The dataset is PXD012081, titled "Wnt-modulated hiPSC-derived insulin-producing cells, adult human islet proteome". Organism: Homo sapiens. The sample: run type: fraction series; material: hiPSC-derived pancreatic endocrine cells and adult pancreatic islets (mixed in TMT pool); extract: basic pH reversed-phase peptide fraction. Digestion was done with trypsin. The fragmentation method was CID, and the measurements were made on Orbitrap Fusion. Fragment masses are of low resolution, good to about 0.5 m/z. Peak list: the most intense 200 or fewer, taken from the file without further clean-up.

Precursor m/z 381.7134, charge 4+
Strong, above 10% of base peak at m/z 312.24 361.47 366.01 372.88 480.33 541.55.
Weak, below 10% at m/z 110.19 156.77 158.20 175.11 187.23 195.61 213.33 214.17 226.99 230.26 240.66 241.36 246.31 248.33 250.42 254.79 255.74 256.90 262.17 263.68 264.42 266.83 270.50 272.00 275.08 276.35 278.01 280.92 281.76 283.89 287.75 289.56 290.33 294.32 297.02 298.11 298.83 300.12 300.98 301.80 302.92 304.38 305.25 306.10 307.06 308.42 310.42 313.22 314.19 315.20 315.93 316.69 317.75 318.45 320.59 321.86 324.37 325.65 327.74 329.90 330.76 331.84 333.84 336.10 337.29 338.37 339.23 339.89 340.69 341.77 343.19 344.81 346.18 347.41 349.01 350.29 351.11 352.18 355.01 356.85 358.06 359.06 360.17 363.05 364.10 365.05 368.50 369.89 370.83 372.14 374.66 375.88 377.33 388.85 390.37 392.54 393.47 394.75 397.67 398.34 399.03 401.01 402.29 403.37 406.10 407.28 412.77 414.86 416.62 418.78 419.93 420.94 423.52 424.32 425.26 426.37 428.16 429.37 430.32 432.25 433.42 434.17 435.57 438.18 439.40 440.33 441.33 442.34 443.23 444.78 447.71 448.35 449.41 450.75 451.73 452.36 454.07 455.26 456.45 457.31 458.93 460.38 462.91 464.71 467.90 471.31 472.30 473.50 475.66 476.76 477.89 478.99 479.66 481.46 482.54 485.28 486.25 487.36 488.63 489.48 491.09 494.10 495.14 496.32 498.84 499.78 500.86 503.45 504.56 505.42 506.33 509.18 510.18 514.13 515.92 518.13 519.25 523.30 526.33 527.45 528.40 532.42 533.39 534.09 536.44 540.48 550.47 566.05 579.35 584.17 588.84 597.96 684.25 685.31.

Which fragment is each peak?
m/z 175.11: y1
m/z 312.24: y2
m/z 425.26: y3
m/z 426.37: y3 M+1
m/z 473.50: y8^2+
m/z 480.33: b2
m/z 481.46: b2 M+1
m/z 499.78: b7^2+
m/z 526.33: y4
m/z 527.45: y4 M+1
m/z 541.55: b8-H2O^2+

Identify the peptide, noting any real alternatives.
1) [TMT6plex]-LHVNM[Oxidation]GTTLHR - secure, 99%

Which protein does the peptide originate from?
Protein virilizer homolog (VIRMA, Q69YN4), residues 989 to 999.